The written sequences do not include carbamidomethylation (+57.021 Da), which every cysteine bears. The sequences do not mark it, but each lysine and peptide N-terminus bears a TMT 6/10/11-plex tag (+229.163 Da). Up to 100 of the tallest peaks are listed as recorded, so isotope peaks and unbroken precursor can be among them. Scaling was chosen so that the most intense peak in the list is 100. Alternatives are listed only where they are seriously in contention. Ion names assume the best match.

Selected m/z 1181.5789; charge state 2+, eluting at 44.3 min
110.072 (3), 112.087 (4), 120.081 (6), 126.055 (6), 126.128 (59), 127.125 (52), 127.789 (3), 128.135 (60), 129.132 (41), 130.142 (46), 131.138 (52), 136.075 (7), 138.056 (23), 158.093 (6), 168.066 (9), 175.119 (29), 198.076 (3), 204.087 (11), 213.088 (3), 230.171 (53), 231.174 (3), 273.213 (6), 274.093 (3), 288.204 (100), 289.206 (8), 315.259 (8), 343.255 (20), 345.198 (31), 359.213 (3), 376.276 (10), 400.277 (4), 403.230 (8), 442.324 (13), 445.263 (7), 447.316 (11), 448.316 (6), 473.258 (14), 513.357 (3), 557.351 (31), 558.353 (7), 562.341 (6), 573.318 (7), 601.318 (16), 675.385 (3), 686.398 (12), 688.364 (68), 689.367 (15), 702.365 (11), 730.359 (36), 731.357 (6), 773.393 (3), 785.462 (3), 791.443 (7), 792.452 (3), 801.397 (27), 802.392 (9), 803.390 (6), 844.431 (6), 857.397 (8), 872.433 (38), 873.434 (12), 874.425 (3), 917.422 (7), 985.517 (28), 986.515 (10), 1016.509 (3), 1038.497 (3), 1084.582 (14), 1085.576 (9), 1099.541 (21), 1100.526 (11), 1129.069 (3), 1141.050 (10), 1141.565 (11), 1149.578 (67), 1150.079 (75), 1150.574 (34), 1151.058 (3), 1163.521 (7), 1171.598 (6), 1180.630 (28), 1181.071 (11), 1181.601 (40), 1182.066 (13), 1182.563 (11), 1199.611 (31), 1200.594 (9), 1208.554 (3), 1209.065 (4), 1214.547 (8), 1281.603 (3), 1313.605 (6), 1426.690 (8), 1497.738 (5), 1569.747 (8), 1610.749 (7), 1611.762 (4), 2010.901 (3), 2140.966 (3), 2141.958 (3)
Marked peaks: y1 +R (175.12), y2 +L (288.20), y3 +D (403.23), y6 +GVE (688.36), y9 +VND (1016.51), b1 +D (345.20), b2 +Q (473.26), b3 +Q (601.32), b4 +E (730.36), b5 +A (801.40), b6 +A (872.43), b7 +L (985.52), b8 +V (1084.58), b9 +D (1199.61), y1-NH3 (158.09), y10-CH4SO (1099.54), a2 (445.26), a3 (573.32), a4 (702.37), p-CH4SO++ (1149.58), Imm-R-NH3 (112.09), tag ion (230.17), reporter ion (126.13), reporter ion (127.13), reporter ion (128.14), reporter ion (129.13), reporter ion (130.14), reporter ion (131.14), tag ion isotope (231.17), y2 isotope (289.21), y6 isotope (689.37), b4 isotope (731.36), b6 isotope (873.43), b7 isotope (986.52), b8 isotope (1085.58), p-CH4SO++ isotope (1150.08), p-CH4SO++ 2nd isotope (1150.57)
Plausible peptides:
1) DQQEAALVDM(+15.99)VNDGVEDLR | high
Mods: oxidation on M10; Calculated mass: 2361.1321 Da; Error: +4.7 ppm; Share of listed intensity explained: 68%; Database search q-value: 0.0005; Protein match: Glutathione S-transferase P (GSTP1, P09211); Protein positions: 83-101; Protein's organism: Homo sapiens; Order not shown by the fragments: V11-D13, G14-E16

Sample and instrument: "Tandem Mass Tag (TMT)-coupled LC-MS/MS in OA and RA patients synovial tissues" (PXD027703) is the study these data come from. Sample: Homo sapiens. Sample conditions: run type: fraction series; material: synovial tissue; mixed groups: rheumatoid arthritis pools and osteoarthritis pools; extract: high pH reversed-phase peptide fraction. Cleavage enzyme: trypsin. Which instrument and fragmentation? Q Exactive and HCD.